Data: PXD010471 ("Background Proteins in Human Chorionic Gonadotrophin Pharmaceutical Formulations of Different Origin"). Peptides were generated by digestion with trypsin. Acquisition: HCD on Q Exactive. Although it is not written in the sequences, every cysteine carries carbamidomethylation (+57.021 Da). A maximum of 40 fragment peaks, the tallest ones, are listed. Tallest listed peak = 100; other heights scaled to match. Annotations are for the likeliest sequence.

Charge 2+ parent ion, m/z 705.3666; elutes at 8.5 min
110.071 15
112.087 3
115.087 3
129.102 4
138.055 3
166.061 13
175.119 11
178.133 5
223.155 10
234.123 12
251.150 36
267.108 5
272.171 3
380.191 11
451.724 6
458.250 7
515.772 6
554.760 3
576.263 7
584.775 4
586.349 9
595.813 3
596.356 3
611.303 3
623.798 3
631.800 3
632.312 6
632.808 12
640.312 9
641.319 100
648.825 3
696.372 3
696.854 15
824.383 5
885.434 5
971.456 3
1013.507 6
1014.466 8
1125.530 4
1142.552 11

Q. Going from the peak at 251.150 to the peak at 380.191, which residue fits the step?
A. For a gap of 129.041, the match is glutamate (E), with residue mass 129.043.

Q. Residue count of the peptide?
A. It has 10 residues.

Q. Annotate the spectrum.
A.
y4 586.349
y7++ 515.772
y9++ 648.825
b2 251.150
b3 380.191
b6 824.383
b9++ 632.312
y1-H2O 129.102
y7-NH3 1013.507
y8-NH3 1142.552
y9-NH3++ 640.312
b9-NH3++ 623.798
a2 223.155
p-NH3++ 696.854
HE internal 267.108
Imm-H 110.071
Imm-R-NH3 112.087

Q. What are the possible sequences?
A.
1. LHEQCRPWRK - very strong, 99%

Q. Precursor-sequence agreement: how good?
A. m/z (calc) = 705.3646; error = +2.9 ppm.

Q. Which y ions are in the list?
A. y4, y7 and y9.